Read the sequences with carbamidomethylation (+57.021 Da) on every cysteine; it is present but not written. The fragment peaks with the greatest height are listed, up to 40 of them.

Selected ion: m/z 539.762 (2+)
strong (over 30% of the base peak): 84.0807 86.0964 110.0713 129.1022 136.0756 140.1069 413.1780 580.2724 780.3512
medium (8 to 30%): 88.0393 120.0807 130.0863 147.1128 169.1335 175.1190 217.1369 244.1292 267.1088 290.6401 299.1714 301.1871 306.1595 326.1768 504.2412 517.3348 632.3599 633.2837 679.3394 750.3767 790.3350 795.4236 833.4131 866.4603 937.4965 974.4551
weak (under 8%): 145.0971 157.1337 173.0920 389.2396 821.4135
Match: NK(+56.03)FEEAER 90%
PTMs: propionylation on K2; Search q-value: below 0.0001; Protein match: Glucosidase 2 subunit beta (PRKCSH, P14314); Species: Homo sapiens; Neutral mass: 1077.509 Da
Ions assigned: 780.3512 y6 | 299.1714 b2 | 175.1190 y1 | 633.2837 y5 | 120.0807 imm F | 504.2412 y4

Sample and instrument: Species in the dataset: Escherichia coli and Homo sapiens. Experimental condition: strain: A549; material: cells; treatment: no fixation; dose: 1 mM labeling reagent; time: 30 min labeling; medium: Ham's F-12K with 10% FBS. enzyme=trypsin. The measurements used Orbitrap Eclipse as the mass spectrometer and HCD for fragmentation.